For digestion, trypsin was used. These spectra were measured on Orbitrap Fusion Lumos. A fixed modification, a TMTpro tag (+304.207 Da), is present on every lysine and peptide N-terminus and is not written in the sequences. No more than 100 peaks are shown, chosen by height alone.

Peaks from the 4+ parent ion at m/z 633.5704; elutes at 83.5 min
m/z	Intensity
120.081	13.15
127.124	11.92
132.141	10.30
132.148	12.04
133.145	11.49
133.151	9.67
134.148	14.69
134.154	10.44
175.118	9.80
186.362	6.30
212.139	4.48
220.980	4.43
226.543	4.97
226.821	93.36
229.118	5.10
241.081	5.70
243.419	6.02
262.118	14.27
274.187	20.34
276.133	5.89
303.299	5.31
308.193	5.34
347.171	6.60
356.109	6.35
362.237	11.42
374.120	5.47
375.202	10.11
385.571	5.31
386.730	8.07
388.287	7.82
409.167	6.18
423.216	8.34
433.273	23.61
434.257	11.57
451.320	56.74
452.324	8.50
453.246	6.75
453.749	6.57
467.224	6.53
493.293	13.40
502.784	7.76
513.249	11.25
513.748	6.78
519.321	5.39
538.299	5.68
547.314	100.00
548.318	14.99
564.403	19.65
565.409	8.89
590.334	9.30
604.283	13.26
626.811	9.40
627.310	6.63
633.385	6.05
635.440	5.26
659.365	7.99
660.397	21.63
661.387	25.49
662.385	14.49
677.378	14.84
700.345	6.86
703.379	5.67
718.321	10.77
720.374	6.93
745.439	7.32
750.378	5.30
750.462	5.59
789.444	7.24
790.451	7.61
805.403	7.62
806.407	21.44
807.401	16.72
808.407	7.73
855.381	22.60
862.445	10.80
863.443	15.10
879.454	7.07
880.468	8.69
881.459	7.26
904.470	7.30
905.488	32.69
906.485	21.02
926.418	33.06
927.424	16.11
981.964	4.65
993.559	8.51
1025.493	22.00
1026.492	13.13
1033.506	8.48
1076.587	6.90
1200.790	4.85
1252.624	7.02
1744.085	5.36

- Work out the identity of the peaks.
  y1 at 175.118 | y3 at 467.224 | y4 at 604.283 | y5 at 718.321 | y6 at 855.381 | y7 at 926.418 | y8 at 1025.493 | y8(2+) at 513.249 | y10 at 1252.624 | y10(2+) at 626.811 | y11(2+) at 700.345 | y13(2+) at 807.401 | b1 at 362.237 | b2 at 433.273 | b3 at 547.314 | b4 at 660.397 | b5 at 789.444 | b7 at 1033.506 | a3 at 519.321 | internal EED-H2O at 356.109 | internal EED at 374.120 | internal FNL at 375.202 | Imm-F at 120.081 | reporter at 127.124 | reporter at 132.141 | reporter at 132.148 | reporter at 133.145 | reporter at 133.151 | reporter at 134.148 | reporter at 134.154 | y8(2+) isotope at 513.748 | b3 isotope at 548.318 | y10(2+) isotope at 627.310 | y7 isotope at 927.424 | y8 isotope at 1026.492

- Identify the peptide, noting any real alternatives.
  GANLEEDVFNLVAHNHYER
Probability correct: 0.99
Lower-ranked matches: n/a

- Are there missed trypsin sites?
  None were missed.

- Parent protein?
  Dys protein (dys, Q6MKN9), residues 70 to 88.

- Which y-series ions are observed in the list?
  y1, y3, y4, y5, y6, y7, y8, y10, y11 and y13.